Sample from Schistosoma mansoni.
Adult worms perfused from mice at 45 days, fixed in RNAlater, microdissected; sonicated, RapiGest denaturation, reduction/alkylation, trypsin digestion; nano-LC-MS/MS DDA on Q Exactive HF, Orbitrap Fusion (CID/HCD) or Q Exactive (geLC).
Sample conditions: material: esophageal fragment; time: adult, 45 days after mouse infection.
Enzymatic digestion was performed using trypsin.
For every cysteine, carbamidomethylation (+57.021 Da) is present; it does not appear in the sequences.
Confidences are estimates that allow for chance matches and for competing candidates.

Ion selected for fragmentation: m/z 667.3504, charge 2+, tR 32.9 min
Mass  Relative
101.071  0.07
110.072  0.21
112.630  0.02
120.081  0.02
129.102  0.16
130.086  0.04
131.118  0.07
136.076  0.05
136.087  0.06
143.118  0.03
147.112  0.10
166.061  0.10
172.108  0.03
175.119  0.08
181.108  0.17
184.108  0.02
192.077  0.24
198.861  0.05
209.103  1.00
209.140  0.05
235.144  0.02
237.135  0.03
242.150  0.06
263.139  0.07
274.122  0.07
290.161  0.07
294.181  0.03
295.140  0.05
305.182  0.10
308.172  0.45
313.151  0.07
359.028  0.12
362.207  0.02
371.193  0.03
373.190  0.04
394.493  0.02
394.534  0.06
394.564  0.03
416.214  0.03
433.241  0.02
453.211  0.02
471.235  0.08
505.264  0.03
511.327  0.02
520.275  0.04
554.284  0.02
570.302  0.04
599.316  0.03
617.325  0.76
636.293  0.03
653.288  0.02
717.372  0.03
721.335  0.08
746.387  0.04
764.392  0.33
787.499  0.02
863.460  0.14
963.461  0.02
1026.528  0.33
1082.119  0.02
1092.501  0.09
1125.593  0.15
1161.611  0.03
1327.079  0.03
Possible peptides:
  AHVYVFPSQGTK (prob. 0.99)
Mods: none
Elemental formula: C62H92N16O17
Monoisotopic mass: 1332.6826 Da
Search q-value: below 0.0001
Species: Schistosoma mansoni
Measured neutral mass: 1332.686 Da
Stretches of unproven order: A1-H2, G10-T11
Matched peaks: imm. Q at 101.071; imm. H at 110.072; imm. F at 120.081; y1-H2O at 129.102; y1-NH3 at 130.086; imm. Y at 136.076; y1 at 147.112; a2 at 181.108; b2 at 209.103; HV-CO internal at 209.140; VY-CO internal at 235.144; HV internal at 237.135; VY internal at 263.139; b3-H2O at 290.161; PSQ-H2O internal at 295.140; y3 at 305.182; b3 at 308.172; PSQ internal at 313.151; VYV internal at 362.207; y4-NH3 at 416.214; y4 at 433.241; b4 at 471.235; y5 at 520.275; b5 at 570.302; y6-H2O at 599.316; y6 at 617.325; b6 at 717.372; y7-H2O at 746.387; y7 at 764.392; y8 at 863.460; y9 at 1026.528; y10 at 1125.593